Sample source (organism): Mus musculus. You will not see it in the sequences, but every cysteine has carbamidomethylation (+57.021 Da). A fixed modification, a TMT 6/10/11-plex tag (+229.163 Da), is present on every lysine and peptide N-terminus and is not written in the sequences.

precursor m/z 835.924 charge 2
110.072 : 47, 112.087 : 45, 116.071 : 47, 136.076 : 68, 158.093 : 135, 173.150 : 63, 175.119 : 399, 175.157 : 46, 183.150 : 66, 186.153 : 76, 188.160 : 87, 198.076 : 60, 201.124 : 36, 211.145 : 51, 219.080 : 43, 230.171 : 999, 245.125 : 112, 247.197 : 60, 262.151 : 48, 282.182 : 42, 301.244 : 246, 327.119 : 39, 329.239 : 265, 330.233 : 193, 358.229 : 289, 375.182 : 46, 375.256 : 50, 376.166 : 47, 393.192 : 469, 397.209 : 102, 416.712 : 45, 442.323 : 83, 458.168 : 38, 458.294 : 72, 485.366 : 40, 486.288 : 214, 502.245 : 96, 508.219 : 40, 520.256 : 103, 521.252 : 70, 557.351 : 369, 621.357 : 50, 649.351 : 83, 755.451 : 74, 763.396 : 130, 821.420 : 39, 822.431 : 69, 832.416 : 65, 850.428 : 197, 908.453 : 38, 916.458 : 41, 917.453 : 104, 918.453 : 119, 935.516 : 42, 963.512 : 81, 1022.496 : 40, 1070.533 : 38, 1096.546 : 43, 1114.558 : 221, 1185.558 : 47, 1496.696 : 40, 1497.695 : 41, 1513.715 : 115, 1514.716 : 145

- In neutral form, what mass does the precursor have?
  Applying (m/z − 1.00728) × 2 yields 1669.833 Da.

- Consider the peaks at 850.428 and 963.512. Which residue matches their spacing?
  It works out to 113.084, which fits leucine or isoleucine (L/I) (residue mass 113.084).

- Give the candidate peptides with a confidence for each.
  1) QQYNSLLSN(+0.98)MSR (almost certain, 99%)

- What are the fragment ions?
  230.171 -> whole tag; 393.192 -> y3; 175.119 -> y1; 358.229 -> b1; 486.288 -> b2; 850.428 -> b5; 330.233 -> a1; 158.093 -> y1-NH3; 763.396 -> b4; 245.125 -> y2-NH3; 649.351 -> b3; 963.512 -> b6; 458.294 -> a2; 822.431 -> a5; 136.076 -> imm Y; 832.416 -> b5-H2O; 621.357 -> a3; 262.151 -> y2; 376.166 -> y3-NH3; 1185.558 -> y10; 375.182 -> y3-H2O; 112.087 -> imm R-NH3; 219.080 -> int MS; 935.516 -> a6; 508.219 -> y4; 1022.496 -> y9; 821.420 -> y7; 908.453 -> y8; 201.124 -> int SL